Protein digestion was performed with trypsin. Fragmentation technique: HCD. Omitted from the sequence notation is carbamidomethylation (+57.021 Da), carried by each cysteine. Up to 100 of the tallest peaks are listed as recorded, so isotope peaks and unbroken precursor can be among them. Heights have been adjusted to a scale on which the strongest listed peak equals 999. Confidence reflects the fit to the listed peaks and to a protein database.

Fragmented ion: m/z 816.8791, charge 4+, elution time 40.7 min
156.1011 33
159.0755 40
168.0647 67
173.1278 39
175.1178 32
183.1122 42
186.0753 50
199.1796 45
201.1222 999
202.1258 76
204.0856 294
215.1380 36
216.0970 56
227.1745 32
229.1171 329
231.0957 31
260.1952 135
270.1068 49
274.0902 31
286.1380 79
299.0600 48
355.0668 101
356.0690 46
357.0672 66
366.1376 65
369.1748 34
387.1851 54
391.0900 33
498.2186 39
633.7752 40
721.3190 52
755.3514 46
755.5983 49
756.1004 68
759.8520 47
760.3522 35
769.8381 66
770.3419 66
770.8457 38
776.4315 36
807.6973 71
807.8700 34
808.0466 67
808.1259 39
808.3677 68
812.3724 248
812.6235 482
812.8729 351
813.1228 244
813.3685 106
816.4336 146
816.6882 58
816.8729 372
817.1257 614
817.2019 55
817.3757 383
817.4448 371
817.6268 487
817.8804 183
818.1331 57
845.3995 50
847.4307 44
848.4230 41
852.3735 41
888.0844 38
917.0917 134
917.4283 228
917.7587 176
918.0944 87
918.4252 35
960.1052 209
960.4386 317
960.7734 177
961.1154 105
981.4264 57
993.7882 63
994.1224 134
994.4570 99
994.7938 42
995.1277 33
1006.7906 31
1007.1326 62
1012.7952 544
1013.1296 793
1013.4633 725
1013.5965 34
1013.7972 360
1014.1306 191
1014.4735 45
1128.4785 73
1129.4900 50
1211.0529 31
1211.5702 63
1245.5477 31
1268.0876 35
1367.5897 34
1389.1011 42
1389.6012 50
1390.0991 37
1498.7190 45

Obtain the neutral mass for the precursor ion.
First m/z − 1.00728, then × 4: 3263.487 Da.

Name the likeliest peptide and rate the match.
* DLGTESQIFISRTYDATTHFETTCDDIK (prob. 99%)

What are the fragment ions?
internal GT (159.0755) | a2 (201.1222) | a2 13C (202.1258) | internal SQ (216.0970) | b2 (229.1171) | internal TE (231.0957) | y2 (260.1952) | b3 (286.1380) | b4-18 (369.1748) | b4 (387.1851) | internal CDD (391.0900) | b5-18 (498.2186) | y26^4+ (759.8520) | y13^2+ (769.8381) | y13^2+ 13C (770.3419) | y13^2+ 13C2 (770.8457) | y20^3+ (807.6973) | prec-18^4+ (812.3724) | prec-17^4+ (812.6235) | prec-17^4+ 13C (812.8729) | prec-17^4+ 13C2 (813.1228) | prec-17^4+ 13C3 (813.3685) | prec^4+ (816.8729) | prec^4+ 13C (817.1257) | prec^4+ 13C2 (817.3757) | prec^4+ 13C3 (817.6268) | y21^3+ (845.3995) | y7 (852.3735) | y22^3+ (888.0844) | y23^3+ (917.0917) | y23^3+ 13C (917.4283) | y23^3+ 13C2 (917.7587) | y23^3+ 13C3 (918.0944) | y24^3+ (960.1052) | y24^3+ 13C (960.4386) | y24^3+ 13C2 (960.7734) | y24^3+ 13C3 (961.1154) | y25^3+ (993.7882) | y25^3+ 13C (994.1224) | y25^3+ 13C2 (994.4570) | y25^3+ 13C3 (994.7938) | y26^3+ (1012.7952) | y26^3+ 13C (1013.1296) | y26^3+ 13C2 (1013.4633) | y26^3+ 13C3 (1013.7972) | y9 (1128.4785) | y9 13C (1129.4900) | y20^2+ (1211.0529)